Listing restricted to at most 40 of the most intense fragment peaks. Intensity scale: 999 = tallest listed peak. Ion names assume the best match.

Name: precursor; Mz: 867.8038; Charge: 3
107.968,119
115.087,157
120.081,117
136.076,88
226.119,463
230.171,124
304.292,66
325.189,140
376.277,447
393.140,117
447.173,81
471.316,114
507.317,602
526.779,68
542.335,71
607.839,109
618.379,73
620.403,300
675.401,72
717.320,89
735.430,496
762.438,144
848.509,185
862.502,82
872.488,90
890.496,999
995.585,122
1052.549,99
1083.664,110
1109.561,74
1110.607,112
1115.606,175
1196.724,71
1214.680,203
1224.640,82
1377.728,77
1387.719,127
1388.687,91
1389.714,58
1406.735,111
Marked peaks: 120.081: Imm-F, 136.076: Imm-Y, 226.119: internal QP, 230.171: whole tag, 325.189: internal PQV, 376.277: y1, 393.140: internal YND, 471.316: b2, 507.317: y2, 618.379: b3, 620.403: y3, 675.401: b4, 717.320: internal PQVYND, 735.430: y4, 762.438: b5, 848.509: y5, 862.502: a6, 872.488: b6-H2O, 890.496: b6, 995.585: y6, 1110.607: y7, 1115.606: b8, 1214.680: b9, 1224.640: y8, 1377.728: b10, 1387.719: y9
Sequences that fit:
1) (+229.16)-LQFGSQPQVYNDFLDIMK(+229.16) (prob. 0.99)
Formula: C114[13C]8H187N25[15N]2O33S
Intensity explained: 81%
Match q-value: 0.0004

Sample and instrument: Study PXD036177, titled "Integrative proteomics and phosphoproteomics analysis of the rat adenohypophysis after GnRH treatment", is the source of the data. The sample was obtained from Rattus norvegicus. Conditions of this sample: material: adenohypophysis; multiplexed conditions: negative control and GnRH (gonadorelin) treated. Digest: trypsin. Spectra were recorded on Q Exactive HF using HCD fragmentation.